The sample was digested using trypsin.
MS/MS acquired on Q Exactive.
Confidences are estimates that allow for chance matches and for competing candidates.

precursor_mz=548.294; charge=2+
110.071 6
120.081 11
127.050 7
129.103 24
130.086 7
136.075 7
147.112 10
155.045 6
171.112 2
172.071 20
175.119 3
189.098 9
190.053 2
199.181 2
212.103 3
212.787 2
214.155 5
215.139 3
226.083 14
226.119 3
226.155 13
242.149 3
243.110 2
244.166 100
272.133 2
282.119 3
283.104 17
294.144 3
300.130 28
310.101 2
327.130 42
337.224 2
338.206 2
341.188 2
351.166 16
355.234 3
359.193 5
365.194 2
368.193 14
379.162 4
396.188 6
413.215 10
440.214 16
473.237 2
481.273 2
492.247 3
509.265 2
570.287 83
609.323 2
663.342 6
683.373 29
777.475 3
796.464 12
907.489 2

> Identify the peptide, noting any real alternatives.
GNQLLPNDPK
Confidence in the match: high

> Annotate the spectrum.
y1-H2O+ 129.103
y1-NH3+ 130.086
y1+ 147.112
b2-NH3+ 155.045
b2+ 172.071
int(PN) 212.103
int(QL-CO) 214.155
y2-H2O+ 226.155
int(QL) 242.149
int(NQ) 243.110
y2+ 244.166
a3+ 272.133
b3-H2O+ 282.119
b3-NH3+ 283.104
b3+ 300.130
int(PND) 327.130
int(QLL) 355.234
y3+ 359.193
b4-NH3+ 396.188
b4+ 413.215
int(LPND) 440.214
y4+ 473.237
y5+ 570.287
y6+ 683.373
y7+ 796.464
y8-NH3+ 907.489

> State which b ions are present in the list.
b2, b3 and b4.

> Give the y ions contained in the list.
y1, y2, y3, y4, y5, y6 and y7.

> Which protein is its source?
glutathione transferase (A0A3Q7GRY0), residues 82 to 91.

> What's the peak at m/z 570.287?
m/z 570.287 is assigned as y5+, that is, the last 5 residues (PNDPK), charge 1+.